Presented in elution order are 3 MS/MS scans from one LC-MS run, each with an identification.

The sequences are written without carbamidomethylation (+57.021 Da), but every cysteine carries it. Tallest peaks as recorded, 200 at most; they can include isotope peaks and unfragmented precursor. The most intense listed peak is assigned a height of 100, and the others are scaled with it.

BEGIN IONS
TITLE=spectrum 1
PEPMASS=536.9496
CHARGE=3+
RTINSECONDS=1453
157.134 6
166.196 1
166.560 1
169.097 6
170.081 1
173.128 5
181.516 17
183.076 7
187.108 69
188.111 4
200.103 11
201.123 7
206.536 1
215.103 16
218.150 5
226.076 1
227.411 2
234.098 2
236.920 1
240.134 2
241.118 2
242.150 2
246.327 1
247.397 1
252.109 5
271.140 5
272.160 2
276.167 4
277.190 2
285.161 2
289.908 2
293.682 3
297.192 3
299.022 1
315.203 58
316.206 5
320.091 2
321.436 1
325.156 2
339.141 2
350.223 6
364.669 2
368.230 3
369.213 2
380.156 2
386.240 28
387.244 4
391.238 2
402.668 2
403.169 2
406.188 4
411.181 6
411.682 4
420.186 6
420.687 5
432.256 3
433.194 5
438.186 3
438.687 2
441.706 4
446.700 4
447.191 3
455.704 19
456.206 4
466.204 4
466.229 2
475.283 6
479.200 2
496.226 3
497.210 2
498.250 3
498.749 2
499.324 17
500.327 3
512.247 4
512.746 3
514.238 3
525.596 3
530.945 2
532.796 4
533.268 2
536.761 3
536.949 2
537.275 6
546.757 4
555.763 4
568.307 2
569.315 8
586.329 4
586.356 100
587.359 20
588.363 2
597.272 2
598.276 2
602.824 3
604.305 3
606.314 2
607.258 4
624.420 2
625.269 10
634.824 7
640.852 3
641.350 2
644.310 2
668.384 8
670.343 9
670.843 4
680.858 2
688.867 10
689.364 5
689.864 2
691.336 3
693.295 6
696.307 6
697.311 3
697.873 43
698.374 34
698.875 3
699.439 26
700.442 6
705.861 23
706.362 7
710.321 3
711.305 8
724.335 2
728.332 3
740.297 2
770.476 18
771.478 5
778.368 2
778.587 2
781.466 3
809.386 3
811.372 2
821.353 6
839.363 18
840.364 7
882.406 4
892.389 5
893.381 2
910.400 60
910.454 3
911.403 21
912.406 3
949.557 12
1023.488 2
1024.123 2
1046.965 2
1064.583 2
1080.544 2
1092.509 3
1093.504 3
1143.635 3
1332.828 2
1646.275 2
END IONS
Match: DVGGHSGTQAISIAPAK
Estimated confidence: confident, 99%
Ions assigned: y6 (586.356) | a2 (187.108) | b10 (910.400) | y3 (315.203) | y15^2 (697.873) | y15^2+i (698.374) | y4 (386.240) | y7 (699.439) | b10+i (911.403) | y6+i (587.359) | b10^2 (455.704) | b9 (839.363) | y8 (770.476) | y5 (499.324) | b2 (215.103) | internal-QA (200.103) | y15-H2O^2 (688.867) | b8 (711.305) | b9+i (840.364) | y2-NH3 (201.123) | b9^2 (420.186) | b8-H2O (693.295) | b9-H2O^2 (411.181) | y7+i (700.442) | internal-AP (169.097) | y7^2 (350.223) | b9-H2O (821.353) | b9^2+i (420.687) | y15-H2O^2+i (689.364) | y3+i (316.206) | y2 (218.150) | internal-GGH (252.109) | b10-H2O (892.389) | y8+i (771.478) | a10 (882.406) | a2+i (188.111) | b9-H2O^2+i (411.682) | b10^2+i (456.206) | b12^2 (555.763) | b11^2 (512.247) | y4+i (387.244) | b10-H2O^2 (446.700) | b5 (466.204) | b12-H2O^2 (546.757) | y6^2 (293.682) | b12-H2O (1092.509) | b10-NH3^2 (447.191) | y15^2+2i (698.875) | b10+2i (912.406) | y4-H2O (368.230) | y12 (1143.635) | b12-H2O+i (1093.504) | y5+i (500.327) | y3-H2O (297.192) | b11^2+i (512.746) | y13^2 (640.852) | b10-NH3 (893.381) | p^3 (536.949) | b11 (1023.488) | internal-GGHS (339.141) | internal-APA (240.134) | y6+2i (588.363) | y15-H2O^2+2i (689.864) | y13^2+i (641.350) | y4-NH3 (369.213) | a9 (811.372) | p-H2O^3 (530.945) | internal-AIS (272.160)

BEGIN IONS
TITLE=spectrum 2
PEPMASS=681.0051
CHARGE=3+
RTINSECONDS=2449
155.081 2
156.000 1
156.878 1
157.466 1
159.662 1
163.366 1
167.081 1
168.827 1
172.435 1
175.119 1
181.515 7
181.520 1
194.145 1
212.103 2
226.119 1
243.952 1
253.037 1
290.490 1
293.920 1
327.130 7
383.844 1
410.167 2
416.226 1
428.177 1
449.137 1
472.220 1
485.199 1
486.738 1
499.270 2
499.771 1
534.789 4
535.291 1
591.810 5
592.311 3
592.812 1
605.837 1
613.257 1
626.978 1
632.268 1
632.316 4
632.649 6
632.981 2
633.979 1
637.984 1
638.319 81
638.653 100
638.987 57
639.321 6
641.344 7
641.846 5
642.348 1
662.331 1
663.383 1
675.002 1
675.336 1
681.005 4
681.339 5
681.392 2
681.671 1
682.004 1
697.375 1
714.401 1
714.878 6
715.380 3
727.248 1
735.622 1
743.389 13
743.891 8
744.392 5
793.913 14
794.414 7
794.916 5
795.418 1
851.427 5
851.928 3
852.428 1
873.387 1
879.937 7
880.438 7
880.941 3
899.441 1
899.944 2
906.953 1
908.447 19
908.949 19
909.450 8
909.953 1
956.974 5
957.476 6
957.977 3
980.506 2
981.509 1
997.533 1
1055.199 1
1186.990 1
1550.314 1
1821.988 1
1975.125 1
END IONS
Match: GAPGGDTGFVNAPWAARPSGR
Estimated confidence: confident, 99%
Ions assigned: y19^3+i (638.653) | y19^3 (638.319) | y19^3+2i (638.987) | y18^2+i (908.949) | y18^2 (908.447) | y15^2 (793.913) | y14^2 (743.389) | y14^2+i (743.891) | y18^2+2i (909.450) | y15^2+i (794.414) | internal-PGGD (327.130) | y17^2+i (880.438) | y12^2 (641.344) | y17^2 (879.937) | y13^2 (714.878) | y19^3+3i (639.321) | y19^2+i (957.476) | y19^2 (956.974) | y15^2+2i (794.916) | p^3+i (681.339) | y12^2+i (641.846) | y14^2+2i (744.392) | y11^2 (591.810) | y16^2 (851.427) | p^3 (681.005) | y10^2 (534.789) | y11^2+i (592.311) | y17^2+2i (880.941) | y13^2+i (715.380) | y16^2+i (851.928) | y19^2+2i (957.977) | internal-PG (155.081) | y18-H2O^2+i (899.944) | y9^2 (499.270) | y9-NH3 (980.506) | internal-PGG (212.103) | y4 (416.226) | y9^2+i (499.771) | p^3+2i (681.671) | y9-NH3+i (981.509) | internal-PGGDT (428.177) | y12^2+2i (642.348) | y10^2+i (535.291) | y18-H2O^2 (899.441) | y16^2+2i (852.428) | y11^2+2i (592.812) | y18^2+3i (909.953) | p-H2O^3+i (675.336) | p^3+3i (682.004) | y9 (997.533) | y1 (175.119) | y7-NH3 (697.375) | internal-PGGDTG (485.199) | p-H2O^3 (675.002) | y15^2+3i (795.418) | y7 (714.401) | b3 (226.119) | b8 (613.257)

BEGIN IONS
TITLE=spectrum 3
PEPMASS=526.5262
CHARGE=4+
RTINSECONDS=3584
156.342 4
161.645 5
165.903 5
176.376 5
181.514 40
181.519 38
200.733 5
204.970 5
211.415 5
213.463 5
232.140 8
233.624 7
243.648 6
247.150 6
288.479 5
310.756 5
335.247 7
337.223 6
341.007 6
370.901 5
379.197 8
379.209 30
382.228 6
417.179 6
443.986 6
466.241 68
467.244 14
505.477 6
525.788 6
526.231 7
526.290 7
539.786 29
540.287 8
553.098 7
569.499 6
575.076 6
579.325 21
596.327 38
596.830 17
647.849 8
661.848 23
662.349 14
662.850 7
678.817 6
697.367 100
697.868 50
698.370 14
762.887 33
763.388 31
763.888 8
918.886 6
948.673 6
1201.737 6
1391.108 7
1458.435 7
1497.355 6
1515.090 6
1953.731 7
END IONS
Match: VREEVLNTHIMAMLSFGR
Estimated confidence: fairly confident, 90%
Ions assigned: b12^2 (697.367) | y4 (466.241) | b12^2+i (697.868) | b10^2 (596.327) | b13^2 (762.887) | b13^2+i (763.388) | y3 (379.209) | b9^2 (539.786) | b11^2 (661.848) | y5 (579.325) | b10^2+i (596.830) | b12^2+2i (698.370) | y4+i (467.244) | b11^2+i (662.349) | b13^2+2i (763.888) | y2 (232.140) | b9^2+i (540.287) | y4^2 (233.624) | b11^2+2i (662.850)

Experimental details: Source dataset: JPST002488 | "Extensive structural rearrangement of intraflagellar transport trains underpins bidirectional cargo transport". organism=Chlamydomonas reinhardtii. The study determines the structure of retrograde intraflagellar transport trains in Chlamydomonas cilia using cryo-electron tomography and in situ cross-linking mass spectrometry. Cilia from a temperature-sensitive dynein-2 mutant, shifted to the restrictive temperature to enrich retrograde trains, were cross-linked with DSSO during deciliation. Size-exclusion fractions of the digest were analysed by LC-MS in two independent preparations. Deciliated cilia cross-linked in situ with 1 mM DSSO, acetone precipitated, reduced, alkylated, digested with trypsin/LysC, C18 desalted, fractionated by Superdex 30 size exclusion chromatography; Orbitrap Eclipse LC-MS with FAIMS at several compensation voltages. Sample conditions: strain: CC-4422 (dhc1b-3, mt+); genotype: dhc1b-3 temperature-sensitive dynein-2 heavy chain mutant; material: cilia; treatment: 34 °C for 10 hours, in situ DSSO cross-linking; medium: Tris-acetate-phosphate (TAP); extract: DSSO cross-linked peptides, size exclusion chromatography fraction; fraction: SEC C4. Digestion: trypsin. Recorded on Orbitrap Eclipse.